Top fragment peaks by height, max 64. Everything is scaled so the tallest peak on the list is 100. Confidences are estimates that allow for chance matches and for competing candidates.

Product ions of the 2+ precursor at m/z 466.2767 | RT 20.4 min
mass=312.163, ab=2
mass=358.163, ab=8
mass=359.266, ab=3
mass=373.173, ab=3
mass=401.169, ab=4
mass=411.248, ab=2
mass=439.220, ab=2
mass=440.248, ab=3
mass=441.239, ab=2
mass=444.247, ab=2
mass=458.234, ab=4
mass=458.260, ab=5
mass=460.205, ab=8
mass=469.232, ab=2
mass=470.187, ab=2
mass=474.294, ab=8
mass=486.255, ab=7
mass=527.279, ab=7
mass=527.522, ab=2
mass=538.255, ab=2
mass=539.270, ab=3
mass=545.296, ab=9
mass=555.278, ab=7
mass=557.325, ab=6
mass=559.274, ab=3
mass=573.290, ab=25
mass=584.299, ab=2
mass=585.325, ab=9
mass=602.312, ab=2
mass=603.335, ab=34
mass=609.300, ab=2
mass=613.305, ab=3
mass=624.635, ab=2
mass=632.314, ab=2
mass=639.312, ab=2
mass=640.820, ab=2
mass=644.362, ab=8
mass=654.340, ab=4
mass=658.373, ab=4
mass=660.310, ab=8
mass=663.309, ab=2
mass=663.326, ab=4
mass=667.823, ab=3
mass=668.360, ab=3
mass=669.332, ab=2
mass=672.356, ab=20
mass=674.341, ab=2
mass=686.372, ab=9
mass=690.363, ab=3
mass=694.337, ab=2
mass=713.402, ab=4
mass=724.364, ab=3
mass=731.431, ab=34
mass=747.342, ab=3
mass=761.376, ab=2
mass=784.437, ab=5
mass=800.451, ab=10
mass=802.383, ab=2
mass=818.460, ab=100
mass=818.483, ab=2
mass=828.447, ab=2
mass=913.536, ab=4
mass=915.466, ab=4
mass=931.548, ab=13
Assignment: ISKEDIVK
Probability correct: 99%
Alternative assignments: -
Molecular formula: C41H74N10O14
Precursor error: +0.3 ppm
Bonds covered: 6 of 7
Precursor neutral mass: 930.539 Da
Order not fixed by the main ion series: V7-K8
Ions assigned:
358.163 → internal EDI
359.266 → y3
373.173 → internal KED
440.248 → b4-H2O
441.239 → b4-NH3
458.260 → b4
460.205 → internal SKED
474.294 → y4
486.255 → internal KEDI
545.296 → a5
555.278 → b5-H2O
573.290 → b5
585.325 → y5-H2O
603.335 → y5
658.373 → a6
668.360 → b6-H2O
686.372 → b6
731.431 → y6
800.451 → y7-H2O
818.460 → y7
931.548 → p

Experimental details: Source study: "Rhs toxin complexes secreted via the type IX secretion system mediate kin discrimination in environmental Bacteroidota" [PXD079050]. This one is from Chryseobacterium nematophagum. Sample details: material: culture supernatant (secreted proteins); time: overnight culture; extract: TCA precipitation. Proteins were proteolysed with trypsin. The measurements were made on timsTOF HT.